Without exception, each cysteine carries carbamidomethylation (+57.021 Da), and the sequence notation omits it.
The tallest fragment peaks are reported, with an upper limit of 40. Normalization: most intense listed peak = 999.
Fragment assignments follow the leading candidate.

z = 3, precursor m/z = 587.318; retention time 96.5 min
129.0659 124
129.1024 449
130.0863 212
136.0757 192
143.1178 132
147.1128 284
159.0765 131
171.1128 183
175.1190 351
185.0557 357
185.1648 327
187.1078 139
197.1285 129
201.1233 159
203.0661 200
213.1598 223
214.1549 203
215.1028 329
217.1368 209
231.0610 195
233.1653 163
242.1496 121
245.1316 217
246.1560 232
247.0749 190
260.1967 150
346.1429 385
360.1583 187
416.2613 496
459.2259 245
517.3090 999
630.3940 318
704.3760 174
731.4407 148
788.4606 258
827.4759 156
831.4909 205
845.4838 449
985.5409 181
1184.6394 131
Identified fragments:
129.0659 → int(AG)
143.1178 → int(VA-CO)
159.0765 → int(GT)
171.1128 → int(VA)
175.1190 → y1
185.1648 → int(LV-CO)
187.1078 → a2
213.1598 → int(LV)
215.1028 → b2
217.1368 → int(ML-CO)
242.1496 → int(GIA)
245.1316 → int(ML)
246.1560 → y2
247.0749 → int(DM)
346.1429 → b3
360.1583 → int(DML)
416.2613 → y4
459.2259 → b4
517.3090 → y5
630.3940 → y6
731.4407 → y7
788.4606 → y8
827.4759 → y9-H2O
845.4838 → y9
985.5409 → y11-H2O
1184.6394 → y14-H2O
ID: VDMLVAGAGTGGTITGIAR, 99%
PTMs: none
Chemical formula: C74H130N22O25S
Share of listed intensity explained: 69%
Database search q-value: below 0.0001
Source protein: Cystathionine beta-synthase (LOC127378551, A0A8C4F3S7)
Residues: 277-295
Observed mass: 1758.932 Da

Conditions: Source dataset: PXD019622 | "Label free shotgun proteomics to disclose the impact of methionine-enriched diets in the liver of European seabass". The sample was taken from Dicentrarchus labrax. Conditions of this sample: material: liver; time: 85 days of feeding. The protease here was trypsin. The experiment used Q Exactive as its mass spectrometer.